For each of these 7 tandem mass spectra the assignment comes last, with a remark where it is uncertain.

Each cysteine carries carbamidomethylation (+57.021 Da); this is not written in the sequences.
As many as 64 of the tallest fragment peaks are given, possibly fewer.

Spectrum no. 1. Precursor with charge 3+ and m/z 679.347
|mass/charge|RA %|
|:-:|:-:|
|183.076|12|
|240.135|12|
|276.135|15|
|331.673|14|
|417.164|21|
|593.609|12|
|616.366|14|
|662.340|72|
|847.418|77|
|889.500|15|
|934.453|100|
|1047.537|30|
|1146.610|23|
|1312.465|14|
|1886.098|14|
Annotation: 662.340 -> y5, 331.673 -> y5^2, 847.418 -> y8 +GGA, 934.453 -> y9 +S, 1047.537 -> y10 +L, 1146.610 -> y11 +V, 417.164 -> b4, 183.076 -> b2-H2O, 276.135 -> internal FQ
Interpretation: [+42.0106]-ASSEVFQVVLSGGAPWGFR - 90%
Formula: C94H138N24O27 | Bond coverage: 6 of 18

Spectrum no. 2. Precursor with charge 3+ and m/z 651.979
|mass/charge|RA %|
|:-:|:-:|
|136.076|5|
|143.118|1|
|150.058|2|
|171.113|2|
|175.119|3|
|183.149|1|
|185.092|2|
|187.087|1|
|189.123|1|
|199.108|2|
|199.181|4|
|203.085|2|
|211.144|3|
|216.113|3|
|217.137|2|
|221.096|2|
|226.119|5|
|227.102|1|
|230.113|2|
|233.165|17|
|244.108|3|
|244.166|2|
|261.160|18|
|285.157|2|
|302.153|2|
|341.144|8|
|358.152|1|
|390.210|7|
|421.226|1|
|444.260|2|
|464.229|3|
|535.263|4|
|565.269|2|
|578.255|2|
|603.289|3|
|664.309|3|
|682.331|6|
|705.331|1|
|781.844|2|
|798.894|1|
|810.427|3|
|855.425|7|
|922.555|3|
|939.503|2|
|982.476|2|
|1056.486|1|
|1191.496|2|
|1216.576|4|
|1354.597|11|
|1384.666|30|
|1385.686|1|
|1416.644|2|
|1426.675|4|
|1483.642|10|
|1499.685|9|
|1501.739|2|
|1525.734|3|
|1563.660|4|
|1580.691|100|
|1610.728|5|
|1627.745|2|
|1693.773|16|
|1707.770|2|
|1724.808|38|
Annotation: 175.119 -> y1 +R, 464.229 -> y4 +SMA, 535.263 -> y5 +A, 682.331 -> y6 +F, 810.427 -> y7 +K, 982.476 -> y9 +GD, 565.269 -> y10^2 +F, 1216.576 -> y11 +S, 1384.666 -> y13 +PA, 1499.685 -> y14 +D, 1627.745 -> y15 +Q, 1724.808 -> y16 +P, 230.113 -> b3 +GAT, 1610.728 -> y15-NH3, 1707.770 -> y16-NH3, 341.144 -> internal PQD
Interpretation: GATPQDPASFGDKFASMAR - 90%
Formula: C84H128N24O28S | Bond coverage: 12 of 18

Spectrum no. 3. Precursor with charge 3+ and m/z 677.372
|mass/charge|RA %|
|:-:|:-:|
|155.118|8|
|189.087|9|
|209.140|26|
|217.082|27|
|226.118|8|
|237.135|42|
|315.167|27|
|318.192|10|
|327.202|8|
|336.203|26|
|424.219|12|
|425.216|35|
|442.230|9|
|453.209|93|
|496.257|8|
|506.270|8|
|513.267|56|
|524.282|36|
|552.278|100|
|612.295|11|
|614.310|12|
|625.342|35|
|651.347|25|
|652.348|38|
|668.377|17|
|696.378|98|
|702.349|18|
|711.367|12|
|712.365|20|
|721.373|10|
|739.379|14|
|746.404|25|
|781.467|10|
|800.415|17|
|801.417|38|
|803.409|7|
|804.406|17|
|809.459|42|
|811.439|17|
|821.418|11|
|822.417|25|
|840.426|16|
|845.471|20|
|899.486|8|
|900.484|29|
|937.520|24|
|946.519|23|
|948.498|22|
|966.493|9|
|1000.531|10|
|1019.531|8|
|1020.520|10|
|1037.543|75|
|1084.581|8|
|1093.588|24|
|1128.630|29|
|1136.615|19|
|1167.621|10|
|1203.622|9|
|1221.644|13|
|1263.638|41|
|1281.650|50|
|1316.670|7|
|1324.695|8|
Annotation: 746.404 -> y7, 845.471 -> y8 +V, 946.519 -> y9 +T, 1093.588 -> y10 +F, 1221.644 -> y11 +Q, 625.342 -> b6, 696.378 -> b7 +A, 809.459 -> b8 +I, 937.520 -> b9 +Q, 1084.581 -> b10 +F, 1167.621 -> b11-H2O, 781.467 -> a8
Interpretation: SRPAVNAIQFTVDQTALAK - 90%
Formula: C89H148N26O28 | Bond coverage: 7 of 18

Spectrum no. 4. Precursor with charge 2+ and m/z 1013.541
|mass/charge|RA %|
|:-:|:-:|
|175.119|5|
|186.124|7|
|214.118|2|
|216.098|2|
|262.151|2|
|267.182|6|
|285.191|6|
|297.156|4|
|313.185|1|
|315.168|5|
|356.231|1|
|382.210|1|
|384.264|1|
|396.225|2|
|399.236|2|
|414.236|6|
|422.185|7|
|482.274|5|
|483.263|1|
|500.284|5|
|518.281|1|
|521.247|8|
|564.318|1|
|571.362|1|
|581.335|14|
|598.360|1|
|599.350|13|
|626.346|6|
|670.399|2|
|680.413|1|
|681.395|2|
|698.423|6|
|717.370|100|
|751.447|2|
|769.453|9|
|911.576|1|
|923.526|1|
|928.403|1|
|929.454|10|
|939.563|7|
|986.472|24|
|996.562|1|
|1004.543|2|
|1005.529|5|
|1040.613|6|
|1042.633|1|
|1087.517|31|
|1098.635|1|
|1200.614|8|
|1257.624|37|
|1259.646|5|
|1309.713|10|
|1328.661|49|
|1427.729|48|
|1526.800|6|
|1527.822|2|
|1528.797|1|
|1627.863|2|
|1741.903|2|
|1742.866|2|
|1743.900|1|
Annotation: 175.119 -> y1 +R, 262.151 -> y2 +S, 422.185 -> y3 +C, 521.247 -> y4 +V, 717.370 -> y6 +PV, 929.454 -> y8 +PD, 986.472 -> y9 +G, 1087.517 -> y10 +T, 1200.614 -> y11 +L, 1257.624 -> y12 +G, 1328.661 -> y13 +A, 1427.729 -> y14 +V, 1526.800 -> y15 +V, 1627.863 -> y16 +T, 1741.903 -> y17 +N, 186.124 -> b2 +GK, 285.191 -> b3 +V, 399.236 -> b4 +N, 500.284 -> b5 +T, 599.350 -> b6 +V, 698.423 -> b7 +V, 769.453 -> b8 +A, 939.563 -> b10 +GL, 1040.613 -> b11 +T, 1309.713 -> b14 +GPD, 267.182 -> b3-H2O, 382.210 -> b4-NH3, 482.274 -> b5-H2O, 483.263 -> b5-NH3, 581.335 -> b6-H2O, 680.413 -> b7-H2O, 681.395 -> b7-NH3, 751.447 -> b8-H2O, 1004.543 -> parent-H2O^2, 214.118 -> internal VN, 216.098 -> internal NT, 297.156 -> internal VNT-H2O, 315.168 -> internal VNT, 414.236 -> internal VNTV
Interpretation: GKVNTVVAGLTGPDPVVCSR - 99%
Formula: C86H148N26O28S | Bond coverage: 16 of 19

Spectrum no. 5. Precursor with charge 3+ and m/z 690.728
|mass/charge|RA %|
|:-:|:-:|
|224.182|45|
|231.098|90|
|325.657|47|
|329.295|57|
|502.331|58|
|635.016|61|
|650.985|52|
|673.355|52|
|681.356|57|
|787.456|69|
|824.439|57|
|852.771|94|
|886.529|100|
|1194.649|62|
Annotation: 502.331 -> y4, 787.456 -> y7 +DAV, 886.529 -> y8 +V, 231.098 -> b2 +TE
Interpretation: TELADLLTEVVVDAVLTIR - 60% or something else - 40%

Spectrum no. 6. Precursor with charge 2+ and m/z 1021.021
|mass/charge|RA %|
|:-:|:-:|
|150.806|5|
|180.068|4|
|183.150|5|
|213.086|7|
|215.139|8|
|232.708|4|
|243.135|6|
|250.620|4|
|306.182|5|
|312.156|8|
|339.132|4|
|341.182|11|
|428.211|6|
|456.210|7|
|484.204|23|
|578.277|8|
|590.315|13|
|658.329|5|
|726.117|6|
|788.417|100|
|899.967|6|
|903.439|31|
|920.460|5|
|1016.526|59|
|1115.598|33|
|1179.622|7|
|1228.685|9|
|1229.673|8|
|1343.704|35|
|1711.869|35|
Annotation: 578.277 -> y6, 788.417 -> y8 +PL, 903.439 -> y9 +D, 1016.526 -> y10 +L, 1115.598 -> y11 +V, 1228.685 -> y12 +L, 1343.704 -> y13 +D, 1711.869 -> y17, 899.967 -> y18^2 +S, 243.135 -> b2 +EI, 312.156 -> b3-H2O, 215.139 -> a2, 213.086 -> internal PD, 484.204 -> internal PDGVD
Interpretation: EISPDGVDLVLDPLGGSETK - 90%
Formula: C88H145N21O34 | Bond coverage: 9 of 19

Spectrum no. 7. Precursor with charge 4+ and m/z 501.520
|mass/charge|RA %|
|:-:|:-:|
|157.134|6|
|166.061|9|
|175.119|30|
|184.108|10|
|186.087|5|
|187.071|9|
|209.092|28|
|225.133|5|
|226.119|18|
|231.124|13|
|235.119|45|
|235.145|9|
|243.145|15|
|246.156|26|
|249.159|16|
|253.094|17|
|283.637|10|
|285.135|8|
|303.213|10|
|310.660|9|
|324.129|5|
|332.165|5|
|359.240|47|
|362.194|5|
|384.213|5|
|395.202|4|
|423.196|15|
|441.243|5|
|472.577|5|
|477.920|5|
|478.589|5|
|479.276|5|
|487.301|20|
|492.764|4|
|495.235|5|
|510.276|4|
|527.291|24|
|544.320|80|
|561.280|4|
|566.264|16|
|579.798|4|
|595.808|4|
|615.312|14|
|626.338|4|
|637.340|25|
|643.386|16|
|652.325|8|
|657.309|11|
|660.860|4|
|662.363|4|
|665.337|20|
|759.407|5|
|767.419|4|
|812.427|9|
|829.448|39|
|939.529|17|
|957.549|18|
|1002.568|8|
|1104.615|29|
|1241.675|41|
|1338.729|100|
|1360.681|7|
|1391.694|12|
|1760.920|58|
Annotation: 175.119 -> y1 +R, 246.156 -> y2 +A, 359.240 -> y3 +L, 487.301 -> y4 +Q, 544.320 -> y5 +G, 643.386 -> y6 +V, 829.448 -> y8 +GE, 957.549 -> y9 +K, 479.276 -> y9^2, 1104.615 -> y10 +F, 1241.675 -> y11 +H, 1338.729 -> y12 +P, 812.427 -> y15^2 +DAV, 1760.920 -> y16 +H, 243.145 -> b2 +NK, 495.235 -> b4 +HD, 566.264 -> b5 +A, 283.637 -> b5^2, 665.337 -> b6 +V, 1360.681 -> b12, 527.291 -> y5-NH3, 939.529 -> y9-H2O, 660.860 -> y12-H2O^2, 225.133 -> b2-H2O, 226.119 -> b2-NH3, 362.194 -> b3-H2O, 637.340 -> a6, 186.087 -> internal GQ, 187.071 -> internal DA, 235.119 -> internal PH, 253.094 -> internal HD, 285.135 -> internal HF, 324.129 -> internal HDA, 423.196 -> internal HDAV
Interpretation: NKHDAVPHFKGEVGQLAR - 99%
Formula: C88H139N29O25 | Bond coverage: 15 of 17

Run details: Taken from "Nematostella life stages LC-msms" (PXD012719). Organism(s): Nematostella vectensis. Proteins were digested with trypsin. Which instrument? Q Exactive. Where isotope peaks gave a fragment's charge, it was converted to its singly charged m/z.